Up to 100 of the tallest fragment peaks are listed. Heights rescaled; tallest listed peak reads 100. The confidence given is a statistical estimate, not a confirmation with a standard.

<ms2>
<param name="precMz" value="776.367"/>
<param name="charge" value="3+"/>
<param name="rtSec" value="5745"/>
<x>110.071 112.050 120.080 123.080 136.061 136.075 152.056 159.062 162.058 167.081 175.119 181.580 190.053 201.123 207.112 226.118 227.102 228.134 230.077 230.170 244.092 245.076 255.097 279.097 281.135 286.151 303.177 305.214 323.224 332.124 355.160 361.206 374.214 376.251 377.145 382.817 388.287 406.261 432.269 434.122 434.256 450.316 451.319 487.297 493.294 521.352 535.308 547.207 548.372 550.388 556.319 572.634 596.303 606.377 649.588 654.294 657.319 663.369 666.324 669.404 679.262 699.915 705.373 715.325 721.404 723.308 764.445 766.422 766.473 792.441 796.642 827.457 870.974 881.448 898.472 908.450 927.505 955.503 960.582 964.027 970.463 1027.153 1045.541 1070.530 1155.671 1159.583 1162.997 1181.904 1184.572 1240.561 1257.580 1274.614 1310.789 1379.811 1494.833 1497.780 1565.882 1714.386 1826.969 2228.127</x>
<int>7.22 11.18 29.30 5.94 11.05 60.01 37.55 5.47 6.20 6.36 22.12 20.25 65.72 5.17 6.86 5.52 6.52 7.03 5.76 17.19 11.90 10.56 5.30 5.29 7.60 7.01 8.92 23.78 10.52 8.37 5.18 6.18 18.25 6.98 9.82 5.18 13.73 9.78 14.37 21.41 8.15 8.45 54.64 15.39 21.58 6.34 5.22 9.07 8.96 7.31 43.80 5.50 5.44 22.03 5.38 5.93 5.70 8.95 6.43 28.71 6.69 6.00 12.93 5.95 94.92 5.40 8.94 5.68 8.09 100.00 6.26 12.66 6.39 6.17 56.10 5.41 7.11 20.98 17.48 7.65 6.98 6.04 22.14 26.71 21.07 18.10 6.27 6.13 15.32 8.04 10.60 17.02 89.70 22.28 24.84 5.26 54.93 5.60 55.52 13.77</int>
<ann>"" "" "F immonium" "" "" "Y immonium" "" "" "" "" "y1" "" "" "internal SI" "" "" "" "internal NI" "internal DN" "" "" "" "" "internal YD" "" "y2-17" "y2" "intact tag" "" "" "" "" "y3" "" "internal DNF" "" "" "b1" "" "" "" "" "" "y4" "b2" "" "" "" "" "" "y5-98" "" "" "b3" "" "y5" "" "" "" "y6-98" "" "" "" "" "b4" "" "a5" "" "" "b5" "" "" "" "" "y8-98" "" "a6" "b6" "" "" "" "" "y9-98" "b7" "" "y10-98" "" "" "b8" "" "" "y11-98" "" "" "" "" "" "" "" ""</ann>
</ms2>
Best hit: (tmtpro)-TSIDAYDNFDNIS(ph)LAQR, 99%
Modified residues: a TMTpro tag on the N-terminus and phosphorylation on S13
Elemental formula: C91[13C]7H153N24[15N]2O37P
Monoisotopic mass: 2326.0803 Da
Share of listed intensity explained: 44%
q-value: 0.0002
Neutral mass: 2326.079 Da
Residues whose order the peaks leave open: F9-I12

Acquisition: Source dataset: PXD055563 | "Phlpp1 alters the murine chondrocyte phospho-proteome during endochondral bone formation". Sample origin: Mus musculus. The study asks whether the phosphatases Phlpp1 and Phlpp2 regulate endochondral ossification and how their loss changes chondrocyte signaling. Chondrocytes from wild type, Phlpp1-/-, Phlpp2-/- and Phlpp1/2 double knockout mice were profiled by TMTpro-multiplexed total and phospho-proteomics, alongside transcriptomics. Recorded for this sample: material: chondrocytes; extract: phosphopeptide enriched (Fe-NTA); fraction: 01. The proteins had been digested by trypsin. Measurements were performed with Orbitrap Fusion Lumos as the instrument.